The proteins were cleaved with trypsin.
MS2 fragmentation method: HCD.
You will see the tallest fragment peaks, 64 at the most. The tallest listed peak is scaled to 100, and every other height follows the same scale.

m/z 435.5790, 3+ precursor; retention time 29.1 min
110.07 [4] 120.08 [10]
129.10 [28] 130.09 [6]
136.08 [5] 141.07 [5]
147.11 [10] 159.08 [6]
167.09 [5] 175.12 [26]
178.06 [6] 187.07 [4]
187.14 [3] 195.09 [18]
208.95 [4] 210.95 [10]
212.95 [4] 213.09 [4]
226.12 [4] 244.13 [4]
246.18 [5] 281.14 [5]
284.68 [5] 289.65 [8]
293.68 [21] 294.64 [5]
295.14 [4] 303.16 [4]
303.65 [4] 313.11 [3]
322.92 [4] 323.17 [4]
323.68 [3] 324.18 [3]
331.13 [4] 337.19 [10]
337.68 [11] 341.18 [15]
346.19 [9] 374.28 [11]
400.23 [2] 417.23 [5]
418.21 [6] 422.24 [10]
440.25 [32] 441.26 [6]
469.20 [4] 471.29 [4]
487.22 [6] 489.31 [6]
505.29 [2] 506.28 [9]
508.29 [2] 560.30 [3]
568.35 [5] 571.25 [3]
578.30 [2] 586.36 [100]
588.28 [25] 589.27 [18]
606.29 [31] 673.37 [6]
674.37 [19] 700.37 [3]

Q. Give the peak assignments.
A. 147.11 y1 +K; 246.18 y2 +V; 374.28 y3 +K; 489.31 y4 +D; 586.36 y5 +P; 293.68 y5^2+; 606.29 b5; 303.65 b5^2+; 129.10 y1-H2O; 130.09 y1-NH3; 471.29 y4-H2O; 568.35 y5-H2O; 284.68 y5-H2O^2+; 506.28 y9-H2O^2+; 588.28 b5-H2O; 294.64 b5-H2O^2+; 578.30 a5; 213.09 internal-PD; 244.13 internal-KD; 313.11 internal-DNT-H2O; 331.13 internal-DNT; 341.18 internal-PDK; 440.25 internal-PDKV; 120.08 imm. F

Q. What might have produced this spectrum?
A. FKDNTIPDKVK (prob. 0.99)

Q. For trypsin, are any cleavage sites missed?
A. Missed cleavages: 2; C-terminal to K2 and K9.